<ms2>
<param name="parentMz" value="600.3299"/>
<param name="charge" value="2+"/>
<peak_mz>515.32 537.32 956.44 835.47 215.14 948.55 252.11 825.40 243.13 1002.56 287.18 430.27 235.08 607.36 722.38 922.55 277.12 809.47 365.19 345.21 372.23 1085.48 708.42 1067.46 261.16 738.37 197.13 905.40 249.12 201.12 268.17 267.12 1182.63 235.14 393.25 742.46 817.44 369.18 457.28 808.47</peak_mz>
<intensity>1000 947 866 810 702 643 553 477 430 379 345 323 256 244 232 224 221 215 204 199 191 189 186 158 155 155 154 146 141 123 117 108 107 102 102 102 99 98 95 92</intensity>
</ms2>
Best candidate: NHIIDTLFAR (very likely, 90%)
Modifications: none; Formula: C54H86N16O15; Theoretical neutral mass: 1198.6459 Da; Precursor error: -0.5 ppm; Explained intensity: 25%; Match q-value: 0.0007; Protein match: Tyrosine-protein phosphatase 3 (PTP3, P40048); Location: 780-789; Precursor neutral mass: 1198.645 Da; Residues whose order the peaks leave open: N1-H2, T6-R10
Explained peaks: 235.08 = b2-NH3, 252.11 = b2, 365.19 = b3, 607.36 = y5, 722.38 = y6, 835.47 = y7, 948.55 = y8

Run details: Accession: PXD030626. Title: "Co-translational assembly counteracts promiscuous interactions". The sample comes from Saccharomyces cerevisiae. Sample details: material: affinity pull-down eluate. enzyme=trypsin. Data were collected on Orbitrap Fusion Lumos. The software merged each recognised isotope cluster into one peak at charge 1.